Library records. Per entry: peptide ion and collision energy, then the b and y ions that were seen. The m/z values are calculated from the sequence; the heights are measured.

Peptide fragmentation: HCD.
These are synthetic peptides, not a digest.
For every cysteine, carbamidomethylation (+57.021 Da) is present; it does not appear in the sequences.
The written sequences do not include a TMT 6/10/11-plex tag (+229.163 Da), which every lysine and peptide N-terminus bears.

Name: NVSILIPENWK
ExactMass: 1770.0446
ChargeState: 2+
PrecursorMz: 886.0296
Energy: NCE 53
mass: [756.482,676.398,643.398,562.355,530.314,443.282,376.276,344.213]
rel_int: [40,20,120,40,729,440,150,999]
ion: ["b5","y3","b4","y2","b3","b2","y1","b1"]

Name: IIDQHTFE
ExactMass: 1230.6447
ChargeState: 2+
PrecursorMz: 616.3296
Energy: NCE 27
mass: [937.530,836.483,699.424,661.294,571.365,542.803,533.235,469.269,456.338,418.745,396.177,343.254,295.129]
rel_int: [30,140,230,100,400,210,30,999,20,400,60,30,70]
ion: ["b6","b5","b4","y5","b3","b7^2","y4","b6^2","b2","b5^2","y3","b1","y2"]

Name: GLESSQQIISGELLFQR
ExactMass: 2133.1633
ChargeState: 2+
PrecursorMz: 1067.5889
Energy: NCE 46
mass: [1072.584,1062.594,959.500,949.510,862.478,831.441,803.433,703.382,676.414,616.350,588.343,563.330,529.318,450.246,400.276,303.178,287.192,175.119]
rel_int: [60,50,490,80,90,410,160,300,210,400,120,80,679,80,519,140,999,589]
ion: ["b8","y9","b7","y8","y7","b6","y14^2","b5","y5","b4","y10^2","y4","b3","y3","b2","y2","b1","y1"]

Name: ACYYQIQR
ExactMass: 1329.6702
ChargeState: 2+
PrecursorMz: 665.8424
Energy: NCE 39
mass: [1156.566,1030.477,1028.507,915.423,870.447,787.365,707.383,624.301,544.320,461.238,416.262,303.178,301.207,175.119]
rel_int: [80,230,140,759,140,619,160,999,90,549,110,170,360,989]
ion: ["b7","y7","b6","b5","y6","b4","y5","b3","y4","b2","y3","y2","b1","y1"]

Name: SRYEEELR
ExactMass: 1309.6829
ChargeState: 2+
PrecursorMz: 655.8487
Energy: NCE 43
mass: [1023.494,894.452,838.394,765.409,568.793,546.288,512.251,473.303,447.730,417.246,383.208,317.202,288.203,175.119]
rel_int: [220,190,140,90,50,140,150,70,80,120,70,40,999,849]
ion: ["b6","b5","y6","b4","b7^2","y4","b6^2","b2","b5^2","y3","b4^2","b1","y2","y1"]

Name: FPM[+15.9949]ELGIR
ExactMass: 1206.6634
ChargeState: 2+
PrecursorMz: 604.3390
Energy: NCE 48
mass: [621.327,587.351,474.291,458.309,377.239,345.224,288.203,175.119]
rel_int: [50,210,90,569,999,160,60,949]
ion: ["b3","y5","b2","y4","b1","y3","y2","y1"]

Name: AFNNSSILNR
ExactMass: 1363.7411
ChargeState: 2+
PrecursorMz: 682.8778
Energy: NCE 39
mass: [1190.637,1076.594,1064.548,963.510,917.480,850.426,803.437,763.394,689.394,676.362,602.362,562.319,515.330,448.276,402.246,301.207,289.162,175.119]
rel_int: [290,200,460,460,320,869,180,240,200,280,110,330,80,330,170,919,180,999]
ion: ["b9","b8","y9","b7","y8","b6","y7","b5","y6","b4","y5","b3","y4","b2","y3","b1","y2","y1"]

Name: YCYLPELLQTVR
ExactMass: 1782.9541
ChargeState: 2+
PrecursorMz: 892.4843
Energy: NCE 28
mass: [1391.735,1281.675,1231.704,1068.641,1055.507,955.557,829.412,729.462,716.328,553.264,393.234,175.119]
rel_int: [400,180,260,200,200,999,829,320,360,360,519,310]
ion: ["y11","b8","y10","y9","b6","y8","b4","y6","b3","b2","b1","y1"]

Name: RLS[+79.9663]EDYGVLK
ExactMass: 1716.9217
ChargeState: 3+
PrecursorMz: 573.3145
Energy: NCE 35
mass: [1052.583,923.540,808.513,645.450,615.292,588.428,565.758,537.247,499.355,489.360,455.715,386.271,376.276,333.681,250.181,245.184,193.639]
rel_int: [40,50,390,470,80,200,200,150,30,999,729,40,709,70,50,50,130]
ion: ["y7","y6","y5","y4","b8^2","y3","b7^2","b6^2","b2","y2","b5^2","b1","y1","b3^2","b2^2","y2^2","b1^2"]

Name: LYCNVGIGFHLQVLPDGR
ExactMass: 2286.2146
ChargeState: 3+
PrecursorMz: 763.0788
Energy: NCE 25
mass: [1253.655,1238.664,1106.587,1049.565,1034.574,1028.548,936.481,922.508,897.515,879.460,865.966,816.432,784.431,754.423,752.403,704.888,695.861,676.378,656.373,619.836,591.325,557.304,517.791,506.318,444.220,343.254,232.140,175.119]
rel_int: [160,60,110,130,120,999,200,410,280,80,280,360,370,170,460,80,549,40,140,130,50,140,230,40,230,70,859,70]
ion: ["b9","y11","b8","b7","y9","b16^2","b6","b14^2","y8","b5","b13^2","b12^2","y7","y14^2","b11^2","y13^2","b10^2","y12^2","y6","y11^2","y10^2","y5","y9^2","b2","y4","b1","y2","y1"]

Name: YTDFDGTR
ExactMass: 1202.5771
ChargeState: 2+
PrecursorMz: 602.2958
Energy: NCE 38
mass: [928.425,871.404,811.358,756.377,710.310,609.308,595.283,494.281,448.215,393.234,333.188,298.145,175.119]
rel_int: [90,450,70,70,30,490,320,60,20,120,999,40,240]
ion: ["b6","b5","y7","b4","y6","b3","y5","b2","y4","b1","y3","y5^2","y1"]

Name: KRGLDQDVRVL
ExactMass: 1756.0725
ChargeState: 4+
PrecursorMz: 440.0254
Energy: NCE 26
mass: [729.425,636.377,601.367,514.834,509.644,486.340,457.610,424.587,387.271,386.245,343.559,132.102]
rel_int: [130,10,30,30,10,190,20,460,10,40,999,20]
ion: ["y6","b7^2","y5","b5^2","b9^3","y4","b8^3","b7^3","y3","b6^3","b5^3","y1"]